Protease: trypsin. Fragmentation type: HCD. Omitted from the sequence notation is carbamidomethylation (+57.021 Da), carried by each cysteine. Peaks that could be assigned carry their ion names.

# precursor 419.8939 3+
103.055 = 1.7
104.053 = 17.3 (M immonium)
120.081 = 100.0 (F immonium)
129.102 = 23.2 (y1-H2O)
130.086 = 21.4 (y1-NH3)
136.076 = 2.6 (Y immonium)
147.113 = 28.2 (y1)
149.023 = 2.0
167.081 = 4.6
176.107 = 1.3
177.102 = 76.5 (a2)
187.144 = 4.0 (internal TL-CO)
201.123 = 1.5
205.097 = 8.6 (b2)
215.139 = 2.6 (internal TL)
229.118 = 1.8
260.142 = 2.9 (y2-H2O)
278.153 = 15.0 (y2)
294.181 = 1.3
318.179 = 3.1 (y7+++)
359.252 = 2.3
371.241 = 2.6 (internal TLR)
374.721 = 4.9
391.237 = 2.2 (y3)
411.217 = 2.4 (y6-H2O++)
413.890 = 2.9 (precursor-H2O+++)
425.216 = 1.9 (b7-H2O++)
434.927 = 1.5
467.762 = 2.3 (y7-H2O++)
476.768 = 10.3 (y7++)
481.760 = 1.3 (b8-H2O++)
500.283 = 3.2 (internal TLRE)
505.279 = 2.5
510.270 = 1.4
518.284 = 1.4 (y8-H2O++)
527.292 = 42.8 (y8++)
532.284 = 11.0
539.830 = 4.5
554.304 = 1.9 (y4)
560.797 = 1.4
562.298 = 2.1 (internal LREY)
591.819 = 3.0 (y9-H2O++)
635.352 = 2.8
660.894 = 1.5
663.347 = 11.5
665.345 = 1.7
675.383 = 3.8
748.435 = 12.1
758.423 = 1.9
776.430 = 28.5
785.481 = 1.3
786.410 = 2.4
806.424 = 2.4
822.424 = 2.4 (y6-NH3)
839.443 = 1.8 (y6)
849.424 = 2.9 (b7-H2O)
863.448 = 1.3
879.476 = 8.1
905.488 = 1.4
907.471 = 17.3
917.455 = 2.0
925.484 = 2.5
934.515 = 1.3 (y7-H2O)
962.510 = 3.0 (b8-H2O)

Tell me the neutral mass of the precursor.
From (m/z − 1.00728) × 3 we get 1256.660 Da.

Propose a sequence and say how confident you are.
GFTLREYLMK (prob. 99%)